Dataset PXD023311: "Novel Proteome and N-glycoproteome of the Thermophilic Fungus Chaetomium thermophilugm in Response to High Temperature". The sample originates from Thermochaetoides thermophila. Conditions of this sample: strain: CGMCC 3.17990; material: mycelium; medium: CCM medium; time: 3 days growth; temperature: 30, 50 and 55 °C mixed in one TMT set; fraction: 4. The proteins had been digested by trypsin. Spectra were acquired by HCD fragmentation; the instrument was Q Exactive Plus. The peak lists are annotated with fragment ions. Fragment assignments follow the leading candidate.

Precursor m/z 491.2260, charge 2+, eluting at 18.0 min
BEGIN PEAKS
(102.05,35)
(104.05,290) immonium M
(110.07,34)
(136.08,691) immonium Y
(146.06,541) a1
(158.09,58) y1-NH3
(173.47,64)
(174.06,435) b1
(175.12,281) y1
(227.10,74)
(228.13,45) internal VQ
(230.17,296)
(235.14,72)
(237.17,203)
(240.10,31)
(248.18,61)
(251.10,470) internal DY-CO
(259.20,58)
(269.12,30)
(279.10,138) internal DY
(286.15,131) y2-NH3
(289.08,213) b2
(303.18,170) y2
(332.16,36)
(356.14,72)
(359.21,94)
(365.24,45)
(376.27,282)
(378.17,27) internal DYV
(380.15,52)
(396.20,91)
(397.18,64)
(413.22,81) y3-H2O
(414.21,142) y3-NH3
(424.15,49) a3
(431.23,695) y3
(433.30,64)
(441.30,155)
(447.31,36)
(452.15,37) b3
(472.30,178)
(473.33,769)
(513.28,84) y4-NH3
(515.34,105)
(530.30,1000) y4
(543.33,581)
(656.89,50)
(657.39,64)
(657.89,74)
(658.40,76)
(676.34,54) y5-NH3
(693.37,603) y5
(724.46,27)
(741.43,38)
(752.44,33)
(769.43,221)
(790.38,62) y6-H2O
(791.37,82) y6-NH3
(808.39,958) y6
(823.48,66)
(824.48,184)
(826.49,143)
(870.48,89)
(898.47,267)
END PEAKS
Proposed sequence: [+42.0106]-MDYVQQR
Posterior probability: 99%
Also possible: none close
PTMs: acetylation on the N-terminus | Monoisotopic mass: 980.4386 Da | Explained intensity: 60% | Source protein: Putative heme binding protein (CTHT_0035090, G0S6P2) | Order not shown by the fragments: none